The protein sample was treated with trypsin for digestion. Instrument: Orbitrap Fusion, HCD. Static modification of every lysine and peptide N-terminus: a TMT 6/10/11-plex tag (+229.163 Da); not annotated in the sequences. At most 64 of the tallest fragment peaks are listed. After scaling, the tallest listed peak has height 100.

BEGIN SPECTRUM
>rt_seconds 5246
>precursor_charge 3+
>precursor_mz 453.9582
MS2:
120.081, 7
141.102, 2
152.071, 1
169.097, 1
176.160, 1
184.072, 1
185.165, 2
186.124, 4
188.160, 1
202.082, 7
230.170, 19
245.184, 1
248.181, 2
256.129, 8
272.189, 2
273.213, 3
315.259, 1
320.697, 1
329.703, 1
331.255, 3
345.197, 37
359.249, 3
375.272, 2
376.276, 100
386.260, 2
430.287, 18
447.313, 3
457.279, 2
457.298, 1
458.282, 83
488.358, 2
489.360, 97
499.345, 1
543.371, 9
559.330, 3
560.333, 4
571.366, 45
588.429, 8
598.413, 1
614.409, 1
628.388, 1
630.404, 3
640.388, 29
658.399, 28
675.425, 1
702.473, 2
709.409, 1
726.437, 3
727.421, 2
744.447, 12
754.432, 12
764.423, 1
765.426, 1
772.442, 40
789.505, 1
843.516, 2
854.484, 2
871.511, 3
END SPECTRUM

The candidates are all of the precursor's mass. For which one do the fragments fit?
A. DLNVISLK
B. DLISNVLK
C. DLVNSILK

B, sequence DLISNVLK.

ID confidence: 0.99
Fragment ions:
int(SN-H2O) 184.072
int(SN) 202.082
intact tag 230.170
y2^2+ 245.184
b1 345.197
y1-NH3 359.249
y1 376.276
a2 430.287
b2 458.282
y2 489.360
a3 543.371
b3 571.366
y3 588.429
a4 630.404
b4-H2O 640.388
b4 658.399
y4 702.473
a5 744.447
b5-H2O 754.432
b5 772.442
y5 789.505
a6 843.516
b6-NH3 854.484
b6 871.511